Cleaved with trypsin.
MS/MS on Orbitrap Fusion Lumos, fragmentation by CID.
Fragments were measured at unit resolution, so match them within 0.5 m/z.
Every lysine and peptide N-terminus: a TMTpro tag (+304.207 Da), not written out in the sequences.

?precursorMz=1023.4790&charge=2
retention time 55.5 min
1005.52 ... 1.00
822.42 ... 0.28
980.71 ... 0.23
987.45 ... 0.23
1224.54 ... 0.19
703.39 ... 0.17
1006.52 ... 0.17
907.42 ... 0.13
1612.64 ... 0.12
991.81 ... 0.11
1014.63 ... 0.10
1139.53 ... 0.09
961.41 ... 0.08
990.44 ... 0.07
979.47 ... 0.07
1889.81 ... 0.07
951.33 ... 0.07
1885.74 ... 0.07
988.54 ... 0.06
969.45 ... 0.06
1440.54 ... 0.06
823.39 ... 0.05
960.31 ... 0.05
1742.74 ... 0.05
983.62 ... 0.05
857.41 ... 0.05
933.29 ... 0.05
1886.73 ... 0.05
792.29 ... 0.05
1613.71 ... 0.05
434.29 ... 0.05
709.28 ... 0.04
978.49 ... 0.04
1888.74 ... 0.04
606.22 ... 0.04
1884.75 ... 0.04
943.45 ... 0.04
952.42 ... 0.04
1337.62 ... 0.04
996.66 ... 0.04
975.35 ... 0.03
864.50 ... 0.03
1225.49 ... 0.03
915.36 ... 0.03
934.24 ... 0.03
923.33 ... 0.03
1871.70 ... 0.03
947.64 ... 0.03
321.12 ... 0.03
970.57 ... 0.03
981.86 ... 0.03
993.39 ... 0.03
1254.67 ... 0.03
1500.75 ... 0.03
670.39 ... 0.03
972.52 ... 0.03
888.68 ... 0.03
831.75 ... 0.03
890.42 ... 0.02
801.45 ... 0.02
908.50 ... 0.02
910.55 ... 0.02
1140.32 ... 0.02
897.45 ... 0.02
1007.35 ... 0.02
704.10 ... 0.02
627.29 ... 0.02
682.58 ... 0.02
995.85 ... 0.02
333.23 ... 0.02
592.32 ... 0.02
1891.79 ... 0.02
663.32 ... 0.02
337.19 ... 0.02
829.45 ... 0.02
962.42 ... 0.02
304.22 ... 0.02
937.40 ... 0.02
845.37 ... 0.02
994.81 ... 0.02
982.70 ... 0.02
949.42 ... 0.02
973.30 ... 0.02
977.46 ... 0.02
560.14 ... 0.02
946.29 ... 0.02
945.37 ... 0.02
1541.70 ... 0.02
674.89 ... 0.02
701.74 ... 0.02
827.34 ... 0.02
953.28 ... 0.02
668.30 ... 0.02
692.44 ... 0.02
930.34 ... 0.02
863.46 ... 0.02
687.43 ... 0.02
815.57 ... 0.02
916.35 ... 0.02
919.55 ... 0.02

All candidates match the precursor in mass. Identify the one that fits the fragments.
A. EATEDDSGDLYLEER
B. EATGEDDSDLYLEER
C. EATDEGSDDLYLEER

B.

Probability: 99%
Peaks accounted for:
mz,ion
304.22,y2
434.29,b1
606.22,b3
663.32,b4
709.28,y5
792.29,b5
822.42,y6
823.39,y6 iso1
907.42,b6
908.50,b6 iso1
937.40,y7
1014.63,parent-18^2
1139.53,y9
1224.54,b9
1225.49,b9 iso1
1254.67,y10
1337.62,b10
1440.54,y12
1500.75,b11
1612.64,y14
1613.71,b12
1742.74,b13
1871.70,b14